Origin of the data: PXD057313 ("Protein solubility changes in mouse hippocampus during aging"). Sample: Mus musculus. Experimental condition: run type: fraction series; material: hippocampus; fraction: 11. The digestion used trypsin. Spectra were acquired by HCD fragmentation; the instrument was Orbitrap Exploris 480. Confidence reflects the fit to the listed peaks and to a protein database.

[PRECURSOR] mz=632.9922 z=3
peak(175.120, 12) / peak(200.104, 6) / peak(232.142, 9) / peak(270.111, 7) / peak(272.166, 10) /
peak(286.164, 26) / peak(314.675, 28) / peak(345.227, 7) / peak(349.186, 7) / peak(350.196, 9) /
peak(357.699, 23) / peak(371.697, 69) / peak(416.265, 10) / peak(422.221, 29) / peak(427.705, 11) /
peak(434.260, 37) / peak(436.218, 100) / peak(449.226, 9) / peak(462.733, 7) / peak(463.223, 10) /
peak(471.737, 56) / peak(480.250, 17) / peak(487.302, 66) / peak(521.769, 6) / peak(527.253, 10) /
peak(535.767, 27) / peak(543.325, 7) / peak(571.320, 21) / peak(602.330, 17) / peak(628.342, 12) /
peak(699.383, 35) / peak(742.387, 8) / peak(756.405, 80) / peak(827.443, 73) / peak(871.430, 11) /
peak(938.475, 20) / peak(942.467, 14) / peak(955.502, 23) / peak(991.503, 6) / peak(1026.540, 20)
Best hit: [TMTpro]-EHGNEAQAGPDAALGR
Confidence: firm, 99%
Modified residues: a TMTpro tag on the N-terminus
Molecular formula: C72[13C]7H126N24[15N]2O28
Cleavages seen: 15 of 15
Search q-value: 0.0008
Annotation: 175.120 is y1 | 232.142 is y2 | 345.227 is y3 | 416.265 is y4 | 487.302 is y5 | 602.330 is y6 | 699.383 is y7 | 350.196 is y7 2+ | 756.405 is y8 | 827.443 is y9 | 955.502 is y10 | 1026.540 is y11 | 434.260 is b1 | 571.320 is b2 | 286.164 is b2 2+ | 628.342 is b3 | 314.675 is b3 2+ | 742.387 is b4 | 371.697 is b4 2+ | 871.430 is b5 | 436.218 is b5 2+ | 942.467 is b6 | 471.737 is b6 2+ | 535.767 is b7 2+ | 938.475 is y10-NH3 | 427.705 is b5-NH3 2+ | 462.733 is b6-H2O 2+ | 463.223 is b6-NH3 2+ | 527.253 is b7-NH3 2+ | 543.325 is a2 | 200.104 is AQ internal | 270.111 is GPD internal